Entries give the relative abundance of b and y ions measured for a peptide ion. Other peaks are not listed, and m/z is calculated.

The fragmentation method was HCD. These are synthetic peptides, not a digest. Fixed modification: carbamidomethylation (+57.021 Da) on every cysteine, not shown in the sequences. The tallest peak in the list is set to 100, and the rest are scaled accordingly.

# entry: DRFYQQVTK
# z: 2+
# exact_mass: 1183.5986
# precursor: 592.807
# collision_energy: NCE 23
Product m/z, rel. int. (%), label
147.113, 19.0, y1
248.160, 41.0, y2
272.135, 3.0, b2
347.229, 7.0, y3
355.666, 4.0, b5(2+)
419.696, 12.0, b6(2+)
469.230, 9.0, b7(2+)
475.287, 3.0, y4
519.754, 23.0, b8(2+)
535.293, 100.0, y8(2+)
582.267, 4.0, b4
603.346, 4.0, y5
710.326, 10.0, b5
838.384, 16.0, b6
937.453, 31.0, b7
1038.500, 19.0, b8

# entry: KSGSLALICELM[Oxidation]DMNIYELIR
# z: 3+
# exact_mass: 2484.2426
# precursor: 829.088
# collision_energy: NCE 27
Product m/z, rel. int. (%), label
175.119, 38.0, y1
288.203, 25.0, y2
401.287, 22.0, y3
473.272, 7.0, b5
530.279, 12.0, b10(2+)
530.330, 44.0, y4
544.309, 21.0, b6
586.821, 6.0, b11(2+)
657.315, 12.0, y10(2+)
657.393, 52.0, b7
660.339, 6.0, b12(2+)
693.393, 100.0, y5
717.852, 13.0, b13(2+)
770.477, 51.0, b8
806.477, 36.0, y6
858.394, 8.0, y13(2+)
896.936, 17.0, b16(2+)
920.520, 56.0, y7
930.508, 11.0, b9
1051.560, 9.0, y8
1059.550, 39.0, b10
1166.587, 29.0, y9
1172.634, 24.0, b11
1313.623, 38.0, y10
1426.707, 9.0, y11

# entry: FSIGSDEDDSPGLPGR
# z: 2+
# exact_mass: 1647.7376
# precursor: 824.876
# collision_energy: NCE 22
Product m/z, rel. int. (%), label
175.119, 3.0, y1
232.140, 2.0, y2
235.108, 6.0, b2
329.193, 100.0, y3
405.213, 3.0, b4
442.277, 2.0, y4
492.245, 2.0, b5
499.299, 3.0, y5
596.352, 30.0, y6
607.272, 4.0, b6
651.284, 6.0, y13(2+)
683.383, 12.0, y7
707.826, 45.0, y14(2+)
736.315, 2.0, b7
751.342, 6.0, y15(2+)
798.410, 6.0, y8
851.342, 4.0, b8
913.437, 9.0, y9
966.369, 8.0, b9
1042.480, 9.0, y10
1053.401, 9.0, b10
1157.507, 13.0, y11
1207.475, 2.0, b12
1244.539, 10.0, y12
1301.560, 29.0, y13
1320.559, 36.0, b13
1414.645, 4.0, y14

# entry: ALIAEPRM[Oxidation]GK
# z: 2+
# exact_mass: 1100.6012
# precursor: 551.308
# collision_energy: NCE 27
Product m/z, rel. int. (%), label
147.113, 2.0, y1
185.128, 57.0, b2
204.134, 2.0, y2
298.213, 32.0, b3
302.665, 2.0, y5(2+)
367.187, 3.0, y6(2+)
369.250, 13.0, b4
402.705, 24.0, y7(2+)
459.247, 100.0, y8(2+)
498.292, 8.0, b5
507.271, 2.0, y4
515.789, 18.0, y9(2+)
604.324, 60.0, y5
733.366, 23.0, y6
804.403, 61.0, y7
917.487, 24.0, y8

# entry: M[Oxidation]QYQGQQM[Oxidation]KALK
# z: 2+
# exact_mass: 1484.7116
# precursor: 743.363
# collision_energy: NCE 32
Product m/z, rel. int. (%), label
147.113, 37.0, y1
260.197, 22.0, y2
276.101, 100.0, b2
331.234, 42.0, y3
439.165, 62.0, b3
459.329, 28.0, y4
567.223, 18.0, b4
605.816, 37.0, y10(2+)
606.364, 19.0, y5
919.503, 61.0, y8
1047.562, 19.0, y9
1210.625, 39.0, y10

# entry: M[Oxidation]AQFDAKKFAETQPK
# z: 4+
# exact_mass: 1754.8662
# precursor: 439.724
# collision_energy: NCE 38
Product m/z, rel. int. (%), label
122.586, 2.0, y2(2+)
147.113, 44.0, y1
219.080, 4.0, b2
237.140, 2.0, y4(2+)
244.166, 100.0, y2
347.138, 5.0, b3
372.224, 4.0, y3
383.221, 11.0, y10(3+)
410.714, 3.0, y7(2+)
470.586, 1.0, y12(3+)
473.272, 19.0, y4
474.761, 8.0, y8(2+)
538.809, 5.0, y9(2+)
574.327, 3.0, y10(2+)
602.314, 10.0, y5
631.841, 3.0, y11(2+)
673.352, 12.0, y6
705.375, 5.0, y12(2+)
820.420, 13.0, y7
948.515, 5.0, y8

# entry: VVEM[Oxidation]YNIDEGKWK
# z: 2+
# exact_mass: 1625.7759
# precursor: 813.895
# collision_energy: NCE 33
Product m/z, rel. int. (%), label
147.113, 19.8, y1
199.144, 100.0, b2
328.187, 41.7, b3
333.192, 59.4, y2
461.287, 8.3, y3
475.222, 21.9, b4
518.309, 49.0, y4
647.351, 55.2, y5
650.306, 19.8, y10(2+)
714.827, 26.0, y11(2+)
752.328, 8.3, b6
762.378, 74.0, y6
764.361, 14.6, y12(2+)
865.412, 5.2, b7
875.462, 49.0, y7
989.505, 75.0, y8
1152.568, 77.1, y9
1299.604, 19.8, y10
1428.646, 32.3, y11

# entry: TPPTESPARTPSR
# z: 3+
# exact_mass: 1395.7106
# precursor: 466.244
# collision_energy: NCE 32
Product m/z, rel. int. (%), label
175.119, 3.0, y1
199.108, 6.0, b2
436.241, 9.0, y8(2+)
460.251, 2.0, y4
500.762, 4.0, y9(2+)
551.286, 14.0, y10(2+)
599.812, 100.0, y11(2+)
648.339, 3.0, y12(2+)

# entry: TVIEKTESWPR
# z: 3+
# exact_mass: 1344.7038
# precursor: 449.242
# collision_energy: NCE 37
Product m/z, rel. int. (%), label
175.119, 19.0, y1
201.123, 24.0, b2
272.172, 39.0, y2
452.238, 23.0, y7(2+)
458.251, 15.0, y3
516.759, 6.0, y8(2+)
545.283, 52.0, y4
573.301, 4.0, y9(2+)
674.326, 41.0, y5
775.373, 100.0, y6
903.468, 40.0, y7
1032.511, 21.0, y8